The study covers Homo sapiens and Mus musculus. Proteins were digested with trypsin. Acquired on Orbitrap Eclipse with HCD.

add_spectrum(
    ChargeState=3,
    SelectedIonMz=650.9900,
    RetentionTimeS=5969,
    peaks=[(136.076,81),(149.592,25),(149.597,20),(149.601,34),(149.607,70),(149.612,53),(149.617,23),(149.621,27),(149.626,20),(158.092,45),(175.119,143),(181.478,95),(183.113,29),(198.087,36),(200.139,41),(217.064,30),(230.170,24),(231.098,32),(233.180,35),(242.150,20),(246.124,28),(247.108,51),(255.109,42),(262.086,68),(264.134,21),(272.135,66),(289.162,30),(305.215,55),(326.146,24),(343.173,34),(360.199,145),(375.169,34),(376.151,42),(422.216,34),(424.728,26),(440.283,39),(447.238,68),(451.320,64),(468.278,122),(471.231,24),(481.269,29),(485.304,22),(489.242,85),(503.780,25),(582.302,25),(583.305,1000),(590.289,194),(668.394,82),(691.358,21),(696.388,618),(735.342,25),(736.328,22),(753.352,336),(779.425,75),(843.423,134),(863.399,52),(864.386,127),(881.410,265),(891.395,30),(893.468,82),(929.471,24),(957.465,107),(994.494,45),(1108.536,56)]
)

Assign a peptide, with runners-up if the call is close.
[+304.2071]-YDIM[+15.9949]NLQYTEANR (high)

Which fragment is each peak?
175.119 -> y1 +R, 289.162 -> y2 +N, 360.199 -> y3 +A, 489.242 -> y4 +E, 590.289 -> y5 +T, 753.352 -> y6 +Y, 881.410 -> y7 +Q, 994.494 -> y8 +L, 1108.536 -> y9 +N, 468.278 -> b1 +[+304.2071]-Y, 583.305 -> b2 +D, 696.388 -> b3 +I, 843.423 -> b4 +M[+15.9949], 957.465 -> b5 +N, 158.092 -> y1-NH3, 272.135 -> y2-NH3, 343.173 -> y3-NH3, 471.231 -> y4-H2O, 735.342 -> y6-H2O, 736.328 -> y6-NH3, 863.399 -> y7-H2O, 864.386 -> y7-NH3, 779.425 -> b4-CH4SO, 893.468 -> b5-CH4SO, 440.283 -> a1, 668.394 -> a3, 929.471 -> a5, 231.098 -> internal-TE, 242.150 -> internal-LQ, 262.086 -> internal-M[+15.9949]N, 375.169 -> internal-IM[+15.9949]N, 376.151 -> internal-DIM[+15.9949], 136.076 -> immonium Y, 305.215 -> intact tag